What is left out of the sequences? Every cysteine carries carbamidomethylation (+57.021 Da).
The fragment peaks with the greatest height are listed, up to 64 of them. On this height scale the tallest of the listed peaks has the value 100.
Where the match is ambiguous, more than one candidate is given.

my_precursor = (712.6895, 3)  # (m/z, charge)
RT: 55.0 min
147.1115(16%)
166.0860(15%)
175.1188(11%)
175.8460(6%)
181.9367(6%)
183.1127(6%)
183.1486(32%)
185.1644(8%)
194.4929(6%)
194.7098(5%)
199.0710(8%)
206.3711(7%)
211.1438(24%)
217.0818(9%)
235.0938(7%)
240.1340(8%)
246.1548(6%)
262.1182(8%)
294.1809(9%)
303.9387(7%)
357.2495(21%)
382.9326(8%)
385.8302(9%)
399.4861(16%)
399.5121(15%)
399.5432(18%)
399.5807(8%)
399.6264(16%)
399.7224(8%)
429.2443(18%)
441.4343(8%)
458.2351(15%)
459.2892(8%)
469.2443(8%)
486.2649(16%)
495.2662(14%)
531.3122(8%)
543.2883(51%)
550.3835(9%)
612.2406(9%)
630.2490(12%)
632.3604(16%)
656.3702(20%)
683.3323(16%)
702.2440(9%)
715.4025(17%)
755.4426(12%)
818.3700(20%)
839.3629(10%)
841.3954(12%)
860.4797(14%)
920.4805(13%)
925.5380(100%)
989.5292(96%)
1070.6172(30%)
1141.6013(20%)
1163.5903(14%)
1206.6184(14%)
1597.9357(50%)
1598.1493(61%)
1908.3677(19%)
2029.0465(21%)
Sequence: VM[Oxidation]AENSLGLSEPLM[Oxidation]TSSPIK
Assignment confidence: strong, 90%
Theoretical neutral mass: 2135.0490 Da
Precursor error: -1.1 ppm
Backbone bonds with an ion: 6 of 19
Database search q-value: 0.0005
Precursor neutral mass: 2135.047 Da
Order not fixed by the main ion series: V1-G8, L9-E11, P12-M14, P18-I19
Peak assignments: y1 at 147.1115, b2-64 at 183.1127, y3 at 357.2495, y9-18^2 at 486.2649, y9^2 at 495.2662, y5 at 531.3122, b6-18 at 630.2490, y6 at 632.3604, b8 at 818.3700, y9-64 at 925.5380, y9 at 989.5292, y11-64 at 1141.6013
Likely interfering peptide: FNTCFVLGGPGAGK, charge 2, m/z 712.85; its peaks: b2 at 262.1182, y5 at 429.2443, y7 at 543.2883, y8 at 656.3702, y9 at 755.4426, y12 at 1163.5903

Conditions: The sample was sourced from Schistosoma mansoni. The sample: material: esophageal fragment of adult worm; time: adult, 45 days after mouse infection. The peptides result from digestion with trypsin. Measured on Q Exactive HF.